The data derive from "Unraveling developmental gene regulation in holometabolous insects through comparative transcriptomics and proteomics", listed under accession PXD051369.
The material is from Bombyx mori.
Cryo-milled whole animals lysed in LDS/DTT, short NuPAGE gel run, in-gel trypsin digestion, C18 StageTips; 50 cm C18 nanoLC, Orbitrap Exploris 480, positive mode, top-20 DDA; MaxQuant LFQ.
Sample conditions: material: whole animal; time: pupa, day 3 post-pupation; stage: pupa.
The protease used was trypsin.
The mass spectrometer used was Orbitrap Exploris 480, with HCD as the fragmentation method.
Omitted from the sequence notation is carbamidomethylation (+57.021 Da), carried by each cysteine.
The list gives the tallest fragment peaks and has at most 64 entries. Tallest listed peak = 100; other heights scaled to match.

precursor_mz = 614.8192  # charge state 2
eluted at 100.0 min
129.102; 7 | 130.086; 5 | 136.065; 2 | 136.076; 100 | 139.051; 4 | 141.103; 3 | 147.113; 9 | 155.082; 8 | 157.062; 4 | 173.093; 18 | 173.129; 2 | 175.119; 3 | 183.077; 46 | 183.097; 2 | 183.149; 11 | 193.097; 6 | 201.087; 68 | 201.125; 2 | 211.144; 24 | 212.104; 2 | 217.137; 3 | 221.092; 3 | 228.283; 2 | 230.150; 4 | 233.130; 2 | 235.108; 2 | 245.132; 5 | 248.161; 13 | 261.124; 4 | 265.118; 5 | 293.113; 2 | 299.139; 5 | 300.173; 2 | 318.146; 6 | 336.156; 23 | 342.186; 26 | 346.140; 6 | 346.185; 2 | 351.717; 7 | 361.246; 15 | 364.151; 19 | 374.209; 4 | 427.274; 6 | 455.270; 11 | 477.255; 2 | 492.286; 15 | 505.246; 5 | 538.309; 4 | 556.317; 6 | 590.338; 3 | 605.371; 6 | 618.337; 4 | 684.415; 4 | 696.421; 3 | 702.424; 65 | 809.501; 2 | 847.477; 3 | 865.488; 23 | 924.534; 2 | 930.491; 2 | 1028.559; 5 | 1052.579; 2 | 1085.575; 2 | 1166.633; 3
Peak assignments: y1 (147.11) | y2 (248.16) | y3 (361.25) | y4 (492.29) | y5 (605.37) | y6 (702.42) | y6^2 (351.72) | y7 (865.49) | y8 (1028.56) | y9 (1085.58) | b2 (201.09) | b3 (364.15) | y1-H2O (129.10) | y1-NH3 (130.09) | y2-H2O (230.15) | y6-H2O (684.42) | y7-H2O (847.48) | b2-H2O (183.08) | b3-H2O (346.14) | a2 (173.09) | a3 (336.16) | internal PL-CO (183.15) | internal GY-CO (193.10) | internal PL (211.14) | internal LM-CO (217.14) | internal GY (221.09) | internal YP-CO (233.13) | internal LM (245.13) | internal YP (261.12) | internal PLM (342.19) | internal YPL (374.21) | internal PLML (455.27) | internal YPLM (505.25) | internal PLMLT (556.32) | imm Y (136.08)
Peptide matches:
  [Acetyl]-TGYYPLMLTK (0.90)
Molecular formula: C58H89N11O16S
Precursor error: +2.4 ppm
Explained intensity: 86%
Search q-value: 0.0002